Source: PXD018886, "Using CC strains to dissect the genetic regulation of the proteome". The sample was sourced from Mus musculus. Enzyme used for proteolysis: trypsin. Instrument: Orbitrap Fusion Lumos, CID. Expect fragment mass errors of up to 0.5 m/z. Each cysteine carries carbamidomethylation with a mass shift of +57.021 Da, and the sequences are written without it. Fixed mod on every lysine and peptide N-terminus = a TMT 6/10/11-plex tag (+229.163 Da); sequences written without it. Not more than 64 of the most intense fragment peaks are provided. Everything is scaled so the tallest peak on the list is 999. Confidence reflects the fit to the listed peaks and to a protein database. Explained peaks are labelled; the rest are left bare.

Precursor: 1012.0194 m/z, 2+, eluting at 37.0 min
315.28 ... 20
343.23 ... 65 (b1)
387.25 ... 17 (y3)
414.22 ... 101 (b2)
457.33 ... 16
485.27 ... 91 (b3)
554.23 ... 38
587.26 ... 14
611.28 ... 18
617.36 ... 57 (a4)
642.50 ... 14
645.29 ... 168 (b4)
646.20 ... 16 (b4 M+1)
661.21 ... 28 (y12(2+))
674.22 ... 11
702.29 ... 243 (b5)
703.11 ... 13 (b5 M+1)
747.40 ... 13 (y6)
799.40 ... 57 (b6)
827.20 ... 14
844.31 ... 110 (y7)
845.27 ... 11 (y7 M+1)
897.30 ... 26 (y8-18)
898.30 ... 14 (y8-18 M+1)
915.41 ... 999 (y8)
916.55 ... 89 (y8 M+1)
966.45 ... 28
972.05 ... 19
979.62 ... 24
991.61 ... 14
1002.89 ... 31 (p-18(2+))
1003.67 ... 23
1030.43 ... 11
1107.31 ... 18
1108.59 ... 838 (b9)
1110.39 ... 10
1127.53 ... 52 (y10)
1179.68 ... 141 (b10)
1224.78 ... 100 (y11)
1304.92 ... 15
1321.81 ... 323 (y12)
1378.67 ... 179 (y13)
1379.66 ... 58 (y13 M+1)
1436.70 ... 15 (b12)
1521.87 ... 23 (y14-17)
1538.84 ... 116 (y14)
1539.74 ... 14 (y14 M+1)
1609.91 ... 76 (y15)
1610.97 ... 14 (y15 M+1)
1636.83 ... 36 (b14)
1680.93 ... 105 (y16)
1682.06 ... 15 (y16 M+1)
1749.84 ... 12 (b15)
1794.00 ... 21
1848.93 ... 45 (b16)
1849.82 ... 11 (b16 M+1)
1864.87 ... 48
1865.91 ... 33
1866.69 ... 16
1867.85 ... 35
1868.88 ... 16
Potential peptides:
1. LAACGPPPDAPCAELVR: confident
Modifications: only the fixed ones
Chemical formula: C84[13C]4H144N23[15N]O26S2
Mass error: +0.6 ppm
Explained intensity: 90%
Bonds covered: 14 of 16
Protein: Insulin-like growth factor-binding protein 2 (Igfbp2, P47877)
Location: 48-64
Taxon: Mus musculus
Residues the ladder does not order: P8-D9, A13-E14